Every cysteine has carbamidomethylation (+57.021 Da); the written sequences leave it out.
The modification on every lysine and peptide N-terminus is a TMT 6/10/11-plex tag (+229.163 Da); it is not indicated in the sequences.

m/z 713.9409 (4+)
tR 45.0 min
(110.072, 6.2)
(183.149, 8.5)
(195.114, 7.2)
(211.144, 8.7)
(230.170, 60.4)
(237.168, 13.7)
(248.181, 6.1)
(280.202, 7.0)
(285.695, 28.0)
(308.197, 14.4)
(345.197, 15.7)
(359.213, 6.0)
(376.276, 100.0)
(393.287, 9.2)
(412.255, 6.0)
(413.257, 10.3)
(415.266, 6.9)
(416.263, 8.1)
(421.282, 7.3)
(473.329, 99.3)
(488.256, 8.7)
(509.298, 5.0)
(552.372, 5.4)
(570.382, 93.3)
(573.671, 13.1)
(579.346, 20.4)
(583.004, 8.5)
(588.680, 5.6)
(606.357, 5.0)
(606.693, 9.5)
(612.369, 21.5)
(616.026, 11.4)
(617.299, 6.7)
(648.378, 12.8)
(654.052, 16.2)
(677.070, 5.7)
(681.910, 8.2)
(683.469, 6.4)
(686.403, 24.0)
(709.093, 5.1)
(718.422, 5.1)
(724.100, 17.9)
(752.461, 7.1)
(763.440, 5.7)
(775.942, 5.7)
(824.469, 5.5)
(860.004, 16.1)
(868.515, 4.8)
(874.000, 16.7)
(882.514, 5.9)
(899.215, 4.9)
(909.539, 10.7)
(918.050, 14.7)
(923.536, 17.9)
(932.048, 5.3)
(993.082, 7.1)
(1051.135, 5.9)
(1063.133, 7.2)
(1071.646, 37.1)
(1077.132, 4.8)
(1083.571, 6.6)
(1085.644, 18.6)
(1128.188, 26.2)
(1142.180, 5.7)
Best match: EEERPKPSRPVVPPLIPPK
Certainty: 0.99
Alternatives: none found
Modifications: only the fixed ones
Chemical formula: C123[13C]12H225N30[15N]3O33
Precursor error: +3.1 ppm
Bonds covered: 11 of 18
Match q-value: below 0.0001
From protein: Troponin T, slow skeletal muscle (Tnnt1, O88346)
Residues: 36-54
Protein's organism: Mus musculus
Precursor neutral mass: 2851.734 Da
Residues the ladder does not order: R4-V11
Explained peaks: [(376.276, "y1"), (473.329, "y2"), (570.382, "y3"), (230.170, "cleaved tag"), (285.695, "y3++"), (686.403, "b14+++"), (1085.644, "b15++"), (923.536, "b12-NH3++"), (724.100, "b15+++"), (874.000, "b11-NH3++"), (654.052, "b13+++"), (308.197, "int PPL"), (237.168, "y2++"), (488.256, "b2"), (211.144, "int PL"), (183.149, "int PL-CO"), (421.282, "int PPLI"), (195.114, "int PP"), (617.299, "b3"), (683.469, "y4"), (359.213, "b1"), (882.514, "b11++"), (1142.180, "b16++"), (775.942, "b9-NH3++"), (588.680, "b11+++"), (824.469, "b10-NH3++"), (552.372, "y3-H2O"), (932.048, "b12++"), (1077.132, "b15-NH3++")]

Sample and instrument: Material from Mus musculus was analysed. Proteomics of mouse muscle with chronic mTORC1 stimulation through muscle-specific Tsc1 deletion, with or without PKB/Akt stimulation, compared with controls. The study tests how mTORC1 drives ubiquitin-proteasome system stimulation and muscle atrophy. Sample conditions: material: skeletal muscle. The protease here was trypsin. Spectra were acquired on Q Exactive HF.